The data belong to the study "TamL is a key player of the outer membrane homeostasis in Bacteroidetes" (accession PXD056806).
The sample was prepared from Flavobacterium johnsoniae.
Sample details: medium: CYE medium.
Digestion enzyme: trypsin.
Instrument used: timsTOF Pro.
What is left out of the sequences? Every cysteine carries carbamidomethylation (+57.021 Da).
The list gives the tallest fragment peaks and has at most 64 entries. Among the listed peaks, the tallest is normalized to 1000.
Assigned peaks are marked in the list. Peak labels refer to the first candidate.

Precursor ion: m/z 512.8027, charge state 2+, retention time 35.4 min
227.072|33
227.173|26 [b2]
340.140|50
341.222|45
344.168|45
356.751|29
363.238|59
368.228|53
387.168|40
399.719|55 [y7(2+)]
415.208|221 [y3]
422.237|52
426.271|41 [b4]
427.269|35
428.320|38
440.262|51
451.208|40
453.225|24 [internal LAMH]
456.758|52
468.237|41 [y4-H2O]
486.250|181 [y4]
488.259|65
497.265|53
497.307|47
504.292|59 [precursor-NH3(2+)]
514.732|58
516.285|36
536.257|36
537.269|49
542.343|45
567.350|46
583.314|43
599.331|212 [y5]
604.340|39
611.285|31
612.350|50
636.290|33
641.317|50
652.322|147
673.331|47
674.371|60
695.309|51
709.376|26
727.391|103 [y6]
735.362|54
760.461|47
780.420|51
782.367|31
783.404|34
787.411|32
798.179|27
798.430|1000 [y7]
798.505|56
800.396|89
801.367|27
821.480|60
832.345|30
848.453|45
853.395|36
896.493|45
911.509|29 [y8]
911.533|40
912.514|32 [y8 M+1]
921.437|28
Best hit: LIAQLAMHK [99%]
Monoisotopic mass: 1023.5899 Da
Intensity explained: 46%
Bond coverage: 6 of 8
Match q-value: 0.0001
Protein's organism: Flavobacterium johnsoniae
Precursor neutral mass: 1023.591 Da